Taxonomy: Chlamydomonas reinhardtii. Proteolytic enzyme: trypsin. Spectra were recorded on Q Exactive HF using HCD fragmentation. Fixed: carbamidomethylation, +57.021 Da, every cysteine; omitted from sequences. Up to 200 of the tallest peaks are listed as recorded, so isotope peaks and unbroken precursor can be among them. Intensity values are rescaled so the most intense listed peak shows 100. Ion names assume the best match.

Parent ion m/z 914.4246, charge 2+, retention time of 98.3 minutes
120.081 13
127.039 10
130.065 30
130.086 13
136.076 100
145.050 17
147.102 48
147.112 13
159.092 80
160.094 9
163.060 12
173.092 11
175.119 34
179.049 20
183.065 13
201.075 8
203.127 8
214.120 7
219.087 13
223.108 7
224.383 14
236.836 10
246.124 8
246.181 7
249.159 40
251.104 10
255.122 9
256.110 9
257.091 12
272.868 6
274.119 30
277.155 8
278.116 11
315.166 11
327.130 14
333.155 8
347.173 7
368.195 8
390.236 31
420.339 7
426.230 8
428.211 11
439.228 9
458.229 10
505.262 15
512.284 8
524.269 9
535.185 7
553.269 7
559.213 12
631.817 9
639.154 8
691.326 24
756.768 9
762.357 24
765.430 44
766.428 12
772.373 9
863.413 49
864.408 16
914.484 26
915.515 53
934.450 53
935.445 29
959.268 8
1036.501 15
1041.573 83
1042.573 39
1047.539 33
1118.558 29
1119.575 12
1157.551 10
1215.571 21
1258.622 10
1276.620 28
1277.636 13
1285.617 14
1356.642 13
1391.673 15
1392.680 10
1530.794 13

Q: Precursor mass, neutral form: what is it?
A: 1826.835 Da. Working: subtract the proton mass 1.00728 from the m/z, then multiply by 2.

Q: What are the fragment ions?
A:
y(1)-NH3	130.086
imm. Y	136.076
y(1)	147.112
imm. W	159.092
imm. W M+1	160.094
int(TA)	173.092
int(SY-CO)	223.108
a(2)	246.124
y(2)	246.181
int(SY)	251.104
b(2)-H2O	256.110
b(2)	274.119
y(4)	390.236
y(5)	505.262
y(11)^2+	524.269
y(7)	691.326
y(8)	762.357
y(9)	863.413
y(10)	934.450
y(10) M+1	935.445
y(11)	1047.539
y(12)	1118.558
y(14)-H2O	1258.622
y(14)	1276.620
y(15)	1391.673
y(15) M+1	1392.680

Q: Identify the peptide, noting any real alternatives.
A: WSYDGTALATAGEDGSVK
Conf.: 99%

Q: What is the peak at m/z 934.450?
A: That's y(10) at m/z 934.450, in other words the last 10 residues (ATAGEDGSVK), charge 1+.

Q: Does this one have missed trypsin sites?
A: There are none.

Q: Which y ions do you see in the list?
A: y1, y2, y4, y5, y7, y8, y9, y10, y11, y12, y14 and y15.